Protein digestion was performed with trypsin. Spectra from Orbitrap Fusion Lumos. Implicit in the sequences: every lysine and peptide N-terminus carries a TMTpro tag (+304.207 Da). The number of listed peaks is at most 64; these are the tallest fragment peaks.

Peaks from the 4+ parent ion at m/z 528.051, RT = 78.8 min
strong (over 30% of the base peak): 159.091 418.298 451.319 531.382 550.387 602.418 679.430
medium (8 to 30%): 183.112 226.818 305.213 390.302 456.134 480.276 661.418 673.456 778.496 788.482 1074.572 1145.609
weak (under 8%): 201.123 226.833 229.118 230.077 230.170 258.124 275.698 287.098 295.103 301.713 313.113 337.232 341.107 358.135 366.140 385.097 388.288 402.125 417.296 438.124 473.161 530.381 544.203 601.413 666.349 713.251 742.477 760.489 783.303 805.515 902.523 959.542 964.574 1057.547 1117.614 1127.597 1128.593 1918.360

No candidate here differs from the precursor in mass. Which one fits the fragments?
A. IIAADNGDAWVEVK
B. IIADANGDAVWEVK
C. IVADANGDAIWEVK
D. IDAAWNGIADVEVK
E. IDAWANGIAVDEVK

Option A, IIAADNGDAWVEVK. b and y ion matches: 15 for A, 13 for B, 5 for C, 8 for D and 7 for E.

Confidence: 0.99
What each peak is: y1 451.319, b1 418.298, b2 531.382, b3 602.418, immonium W 159.091, y2 550.387, y3 679.430, b4 673.456, b9 1145.609, b5 788.482, a1 390.302, y4 778.496, y3-H2O 661.418, b8 1074.572, tag ion 305.213, b9-NH3 1128.593, int(VE-CO) 201.123, int(DNG) 287.098, int(VE) 229.118, int(AW) 258.124, int(DNGD) 402.125, int(DN) 230.077, y2^2 275.698, int(ADNG) 358.135, b8-NH3 1057.547, b6 902.523, y5 964.574, b9-H2O 1127.597, a9 1117.614, b7 959.542, y4-H2O 760.489